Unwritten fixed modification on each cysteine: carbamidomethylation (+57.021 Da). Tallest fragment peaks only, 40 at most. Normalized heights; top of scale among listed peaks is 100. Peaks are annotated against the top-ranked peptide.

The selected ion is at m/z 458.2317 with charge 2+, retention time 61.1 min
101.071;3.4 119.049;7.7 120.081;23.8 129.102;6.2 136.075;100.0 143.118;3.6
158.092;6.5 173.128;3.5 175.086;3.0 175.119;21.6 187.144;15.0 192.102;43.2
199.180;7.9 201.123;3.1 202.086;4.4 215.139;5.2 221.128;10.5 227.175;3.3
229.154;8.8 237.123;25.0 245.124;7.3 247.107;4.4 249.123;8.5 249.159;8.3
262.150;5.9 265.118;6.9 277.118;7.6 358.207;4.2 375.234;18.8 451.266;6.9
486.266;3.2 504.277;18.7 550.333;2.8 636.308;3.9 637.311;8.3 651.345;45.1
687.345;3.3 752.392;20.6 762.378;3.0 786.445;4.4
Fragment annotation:
F immonium	120.081
Y immonium	136.075
y1-NH3+	158.092
LS-CO internal	173.128
y1+	175.119
LS internal	201.123
TF-CO internal	221.128
a2+	237.123
y2-NH3+	245.124
b2-H2O+	247.107
TF internal	249.123
y2+	262.150
b2+	265.118
FE internal	277.118
y3-NH3+	358.207
y3+	375.234
y4-H2O+	486.266
y4+	504.277
b5-H2O+	636.308
y5+	651.345
y6+	752.392
Putative peptide: YTFELSR
Confidence: 99%
Chemical formula: C42H62N10O13
Calculated monoisotopic mass: 914.4498 Da
Share of listed intensity explained: 70%
Bonds covered: 6 of 6
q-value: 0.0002
Protein match: Vitamin D-binding protein (GC, P02774)
Organism: Homo sapiens
Precursor neutral mass: 914.449 Da

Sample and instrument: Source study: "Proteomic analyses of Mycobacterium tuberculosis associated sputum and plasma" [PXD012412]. Species listed for the study: Mycobacterium tuberculosis and Homo sapiens. Sample details: material: blood plasma; extract: FASP tryptic digest. Proteins were cut into peptides with trypsin. Instrument: Q Exactive (fragmentation by HCD).